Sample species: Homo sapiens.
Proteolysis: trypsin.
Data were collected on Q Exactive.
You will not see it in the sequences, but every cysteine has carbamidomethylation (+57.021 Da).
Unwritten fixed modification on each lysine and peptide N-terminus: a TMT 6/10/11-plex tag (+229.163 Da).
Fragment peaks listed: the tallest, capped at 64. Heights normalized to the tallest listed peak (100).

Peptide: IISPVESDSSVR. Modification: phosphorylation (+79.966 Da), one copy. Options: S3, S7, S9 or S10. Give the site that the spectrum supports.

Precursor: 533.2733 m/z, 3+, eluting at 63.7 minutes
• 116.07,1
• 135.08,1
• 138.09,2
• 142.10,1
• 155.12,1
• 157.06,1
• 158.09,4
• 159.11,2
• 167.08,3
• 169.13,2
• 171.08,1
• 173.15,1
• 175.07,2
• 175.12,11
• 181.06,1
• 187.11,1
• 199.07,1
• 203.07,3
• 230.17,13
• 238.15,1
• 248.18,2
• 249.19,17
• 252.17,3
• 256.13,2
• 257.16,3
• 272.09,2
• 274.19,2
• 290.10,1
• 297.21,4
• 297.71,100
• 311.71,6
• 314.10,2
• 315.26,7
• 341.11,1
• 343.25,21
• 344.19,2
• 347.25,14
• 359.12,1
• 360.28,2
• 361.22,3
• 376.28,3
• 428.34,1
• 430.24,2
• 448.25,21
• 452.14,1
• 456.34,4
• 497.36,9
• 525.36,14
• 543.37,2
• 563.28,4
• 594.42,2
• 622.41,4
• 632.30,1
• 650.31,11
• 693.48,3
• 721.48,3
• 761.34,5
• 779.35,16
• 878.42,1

Site: S3. Peptide: IIS(ph)PVESDSSVR. Putting the modification on S3 matches y6 at 650.31, y7 at 779.35 and y8 at 878.42; putting it on S7 does not. Supporting ion data: y4 at 448.25, y6 at 650.31 and y7 at 779.35. Fit: S3, not S9. Modification at S3 explains y4 at 448.25, y6 at 650.31 and y7 at 779.35; modification at S10 does not.

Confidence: 99%
Peaks accounted for: 448.25 -> y4, 343.25 -> b1, 779.35 -> y7, 525.36 -> b3-H3PO4, 230.17 -> tag ion, 650.31 -> y6, 175.12 -> y1, 315.26 -> a1, 761.34 -> y7-H2O, 622.41 -> b4-H3PO4, 456.34 -> b2, 563.28 -> y5, 158.09 -> y1-NH3, 361.22 -> y3, 721.48 -> b5-H3PO4, 257.16 -> y2-NH3, 274.19 -> y2, 272.09 -> int SDS-H2O, 344.19 -> y3-NH3, 430.24 -> y4-H2O, 878.42 -> y8, 428.34 -> a2, 290.10 -> int SDS, 632.30 -> y6-H2O